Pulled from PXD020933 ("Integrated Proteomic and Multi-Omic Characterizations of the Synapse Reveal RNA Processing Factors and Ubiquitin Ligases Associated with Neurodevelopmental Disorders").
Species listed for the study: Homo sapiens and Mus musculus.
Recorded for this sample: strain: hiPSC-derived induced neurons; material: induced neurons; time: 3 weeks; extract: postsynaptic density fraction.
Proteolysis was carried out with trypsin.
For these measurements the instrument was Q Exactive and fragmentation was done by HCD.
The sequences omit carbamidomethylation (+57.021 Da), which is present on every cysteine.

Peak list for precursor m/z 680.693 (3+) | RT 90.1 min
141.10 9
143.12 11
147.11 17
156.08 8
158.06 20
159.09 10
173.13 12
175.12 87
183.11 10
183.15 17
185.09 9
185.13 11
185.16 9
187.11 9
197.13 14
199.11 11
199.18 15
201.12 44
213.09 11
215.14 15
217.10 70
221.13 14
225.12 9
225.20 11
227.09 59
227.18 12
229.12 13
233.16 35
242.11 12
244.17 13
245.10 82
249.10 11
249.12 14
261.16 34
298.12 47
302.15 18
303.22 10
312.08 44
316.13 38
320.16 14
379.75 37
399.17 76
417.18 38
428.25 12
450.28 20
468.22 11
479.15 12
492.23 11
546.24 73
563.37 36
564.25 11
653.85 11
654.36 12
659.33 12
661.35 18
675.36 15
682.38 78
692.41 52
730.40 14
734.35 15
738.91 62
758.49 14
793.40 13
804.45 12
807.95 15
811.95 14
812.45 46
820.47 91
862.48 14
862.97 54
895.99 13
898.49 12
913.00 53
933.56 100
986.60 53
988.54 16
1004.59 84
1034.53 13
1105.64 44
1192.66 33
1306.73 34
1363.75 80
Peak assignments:
mz,ion
175.12,y(1)+
303.22,y(2)+
450.28,y(3)+
563.37,y(4)+
692.41,y(5)+
820.47,y(6)+
933.56,y(7)+
1004.59,y(8)+
1105.64,y(9)+
1192.66,y(10)+
1306.73,y(11)+
653.85,y(11)++
1363.75,y(12)+
682.38,y(12)++
738.91,y(13)++
812.45,y(14)++
862.97,y(15)++
898.49,y(16)++
158.06,b(1)+
245.10,b(2)+
316.13,b(3)+
417.18,b(4)+
564.25,b(5)+
734.35,b(7)+
986.60,y(8)-H2O+
730.40,y(13)-NH3++
227.09,b(2)-H2O+
298.12,b(3)-H2O+
399.17,b(4)-H2O+
546.24,b(5)-H2O+
659.33,b(6)-H2O+
217.10,a(2)+
185.13,int(AI)
221.13,int(TF-CO)
233.16,int(FI-CO)
249.12,int(TF)
261.16,int(FI)
302.15,int(ATF-H2O)
320.16,int(ATF)
654.36,y(11)++ 13C
Best hit: [+26.0157]-MSATFIGNSTAIQELFKR - 90%
Bond coverage: 17 of 17; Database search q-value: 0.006; Measured neutral mass: 2039.057 Da